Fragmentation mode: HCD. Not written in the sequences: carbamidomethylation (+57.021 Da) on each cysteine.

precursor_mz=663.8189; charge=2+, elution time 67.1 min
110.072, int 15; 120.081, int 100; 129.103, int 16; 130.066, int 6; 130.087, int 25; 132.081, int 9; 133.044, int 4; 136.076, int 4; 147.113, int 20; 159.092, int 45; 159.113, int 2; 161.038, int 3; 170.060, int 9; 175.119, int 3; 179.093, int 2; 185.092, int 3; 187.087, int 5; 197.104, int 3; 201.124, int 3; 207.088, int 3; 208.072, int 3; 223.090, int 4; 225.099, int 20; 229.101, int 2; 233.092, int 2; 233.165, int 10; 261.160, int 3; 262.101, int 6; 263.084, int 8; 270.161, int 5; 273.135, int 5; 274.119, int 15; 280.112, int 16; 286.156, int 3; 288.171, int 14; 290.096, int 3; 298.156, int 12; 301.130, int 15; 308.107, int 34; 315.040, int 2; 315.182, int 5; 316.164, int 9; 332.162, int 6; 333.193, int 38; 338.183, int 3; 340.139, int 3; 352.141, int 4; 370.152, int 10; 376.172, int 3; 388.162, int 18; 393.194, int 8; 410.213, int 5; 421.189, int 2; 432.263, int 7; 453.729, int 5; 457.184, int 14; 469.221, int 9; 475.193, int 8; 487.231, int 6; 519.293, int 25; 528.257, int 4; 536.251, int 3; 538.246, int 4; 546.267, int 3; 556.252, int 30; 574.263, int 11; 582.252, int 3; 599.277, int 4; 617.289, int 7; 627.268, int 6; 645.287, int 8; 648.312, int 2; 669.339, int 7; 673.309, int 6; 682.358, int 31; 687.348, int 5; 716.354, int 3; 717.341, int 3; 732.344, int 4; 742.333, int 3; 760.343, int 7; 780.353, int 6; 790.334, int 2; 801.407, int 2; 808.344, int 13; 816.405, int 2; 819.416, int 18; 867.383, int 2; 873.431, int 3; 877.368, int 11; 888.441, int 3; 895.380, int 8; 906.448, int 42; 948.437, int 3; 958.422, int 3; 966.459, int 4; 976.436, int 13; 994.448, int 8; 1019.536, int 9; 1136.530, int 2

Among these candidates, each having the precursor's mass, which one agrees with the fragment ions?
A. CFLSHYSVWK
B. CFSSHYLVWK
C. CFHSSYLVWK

The answer is A, CFLSHYSVWK.

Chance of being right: 99%
Fragment annotation: immonium F (120.081) | immonium W (159.092) | y7 (906.448) | y2 (333.193) | b2 (308.107) | y5 (682.358) | y1-NH3 (130.087) | y4 (519.293) | int SH (225.099) | y1 (147.113) | y6 (819.416) | int SHY (388.162) | y1-H2O (129.103) | a2 (280.112) | int HY (301.130) | immonium H (110.072) | b8-H2O (976.436) | b6 (808.344) | b7-H2O (877.368) | int FL-CO (233.165) | int SHY-H2O (370.152) | y8 (1019.536) | y2-NH3 (316.164) | int SHYS (475.193) | b5 (645.287) | b8 (994.448) | b7 (895.380) | a3 (393.194) | y3 (432.263) | a5 (617.289) | b5-H2O (627.268) | int HYSV (487.231) | a6 (780.353) | int HY-CO (273.135) | y2-H2O (315.182) | y7++ (453.729) | y6++ (410.213) | a8 (966.459) | a1 (133.044) | immonium Y (136.076) | int LS (201.124) | y7-H2O (888.441) | int SH-H2O (207.088) | int VW (286.156) | int FL (261.160) | b2-H2O (290.096) | int LSH (338.183) | int SH-CO (197.104) | int YSVW (536.251) | y6-H2O (801.407) | b3 (421.189) | a7 (867.383) | b6-H2O (790.334)